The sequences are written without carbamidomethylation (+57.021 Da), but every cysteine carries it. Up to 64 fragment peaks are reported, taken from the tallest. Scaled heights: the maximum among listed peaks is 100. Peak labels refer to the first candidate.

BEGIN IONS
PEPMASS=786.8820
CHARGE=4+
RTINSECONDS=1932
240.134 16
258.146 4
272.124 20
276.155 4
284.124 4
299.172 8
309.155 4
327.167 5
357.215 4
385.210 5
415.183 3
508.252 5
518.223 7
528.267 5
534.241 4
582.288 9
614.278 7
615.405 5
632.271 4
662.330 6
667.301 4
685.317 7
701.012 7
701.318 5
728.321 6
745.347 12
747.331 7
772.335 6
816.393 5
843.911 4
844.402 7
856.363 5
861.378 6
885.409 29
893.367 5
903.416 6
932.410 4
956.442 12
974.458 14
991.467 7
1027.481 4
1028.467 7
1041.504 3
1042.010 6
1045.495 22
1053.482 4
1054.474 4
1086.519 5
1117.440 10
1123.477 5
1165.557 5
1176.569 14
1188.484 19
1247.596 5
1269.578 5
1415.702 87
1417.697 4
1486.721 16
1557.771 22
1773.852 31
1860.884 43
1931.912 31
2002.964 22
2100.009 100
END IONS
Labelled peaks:
276.16,y2
534.24,y4
662.33,y5
991.47,y8
1176.57,y10
1247.60,y11
1415.70,y13
1486.72,y14
1557.77,y15
843.91,y16^2+
1773.85,y17
1860.88,y18
1931.91,y19
2002.96,y20
2100.01,y21
299.17,b3
582.29,b6
745.35,b7
816.39,b8
903.42,b9
974.46,b10
1045.50,b11
258.15,y2-H2O
1041.50,y21-H2O^2+
1042.01,y21-NH3^2+
728.32,b7-NH3
885.41,b9-H2O
956.44,b10-H2O
1027.48,b11-H2O
1028.47,b11-NH3
240.13,internal AAP
272.12,internal EAA
284.12,internal PDA
327.17,internal SAAP
518.22,internal PDAYA
Likeliest peptide: IANPDAYASAAPAASSEAAPAAGKAEEKEEEK
Est. probability: 0.99
Other candidates: -
Mass error: +3.0 ppm
Intensity explained: 78%
Bond coverage: 21 of 31
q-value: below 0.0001
Order taken from the database: I1-N3, P4-A6, P20-A21, G23-K24, A25-E27, E31-K32

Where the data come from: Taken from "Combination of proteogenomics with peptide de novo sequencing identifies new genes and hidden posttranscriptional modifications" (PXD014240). Material from Sordaria macrospora was analysed. Sample conditions: strain: R19027 (wild type); genotype: wild type; genome: PRJNA391581; material: mycelium; time: 7 days; medium: BMM liquid medium; method: trypsin digestion, pH 8. The proteins underwent trypsin digestion.